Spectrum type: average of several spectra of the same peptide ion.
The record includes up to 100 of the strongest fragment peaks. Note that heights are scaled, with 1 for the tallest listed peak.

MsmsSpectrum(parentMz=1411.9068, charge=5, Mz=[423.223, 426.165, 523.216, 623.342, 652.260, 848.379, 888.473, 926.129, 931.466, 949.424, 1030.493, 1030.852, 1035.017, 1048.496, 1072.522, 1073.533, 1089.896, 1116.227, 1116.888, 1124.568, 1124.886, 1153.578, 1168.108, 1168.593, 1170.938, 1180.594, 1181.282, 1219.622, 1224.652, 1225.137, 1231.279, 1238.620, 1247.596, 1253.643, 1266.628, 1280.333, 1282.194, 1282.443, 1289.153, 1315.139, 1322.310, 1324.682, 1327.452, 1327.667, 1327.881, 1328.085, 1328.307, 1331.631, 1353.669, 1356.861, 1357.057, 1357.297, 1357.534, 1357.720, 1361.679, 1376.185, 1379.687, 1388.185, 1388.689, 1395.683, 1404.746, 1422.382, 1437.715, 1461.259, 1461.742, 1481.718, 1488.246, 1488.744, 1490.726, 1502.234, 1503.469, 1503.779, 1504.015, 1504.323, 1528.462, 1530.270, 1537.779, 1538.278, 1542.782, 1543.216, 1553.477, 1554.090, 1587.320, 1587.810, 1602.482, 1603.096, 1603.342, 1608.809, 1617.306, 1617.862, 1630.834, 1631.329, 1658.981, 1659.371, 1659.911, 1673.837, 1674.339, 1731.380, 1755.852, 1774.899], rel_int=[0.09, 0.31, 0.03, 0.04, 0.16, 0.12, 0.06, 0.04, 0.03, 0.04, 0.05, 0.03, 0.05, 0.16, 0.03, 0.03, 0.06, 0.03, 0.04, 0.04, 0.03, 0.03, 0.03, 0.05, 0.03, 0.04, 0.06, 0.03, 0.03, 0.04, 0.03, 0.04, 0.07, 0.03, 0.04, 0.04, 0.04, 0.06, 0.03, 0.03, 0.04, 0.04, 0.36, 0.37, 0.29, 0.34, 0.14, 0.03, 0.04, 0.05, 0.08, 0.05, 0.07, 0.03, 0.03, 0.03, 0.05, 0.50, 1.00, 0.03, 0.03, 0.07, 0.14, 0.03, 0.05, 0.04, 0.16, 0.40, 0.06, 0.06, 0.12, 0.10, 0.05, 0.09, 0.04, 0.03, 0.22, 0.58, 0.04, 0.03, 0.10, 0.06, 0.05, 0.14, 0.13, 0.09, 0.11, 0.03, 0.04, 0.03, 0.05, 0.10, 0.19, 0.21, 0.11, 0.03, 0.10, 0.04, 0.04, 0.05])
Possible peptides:
  DYFPEPVTVSWNSGALTSGVHTFPAVLQSSGLYSLSSVVTVPSSSLGTQTYIC(cam)NVNHKPSNTKVDK, probability 0.60
Peak assignments: 423.22 [y11(3+)]; 426.17 [b3]; 523.22 [b4]; 623.34 [int PEPVTV]; 652.26 [b5]; 848.38 [b7]; 888.47 [y8]; 949.42 [b8]; 1030.49 [b9-H2O]; 1048.50 [b9]; 1073.53 [y18(2+)]; 1379.69 [y25-NH3(2+)]; 1388.19 [y25(2+)]; 1388.69 [y25(2+) isotope]; 1437.72 [y26(2+)]; 1488.25 [y27(2+)]; 1488.74 [y27(2+) isotope]; 1537.78 [y28(2+)]; 1538.28 [y28(2+) isotope]; 1587.32 [y29(2+)]; 1587.81 [y29(2+) isotope]; 1630.83 [y30(2+)]; 1631.33 [y30(2+) isotope]; 1674.34 [y31(2+)]

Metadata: Peptides were fragmented with HCD.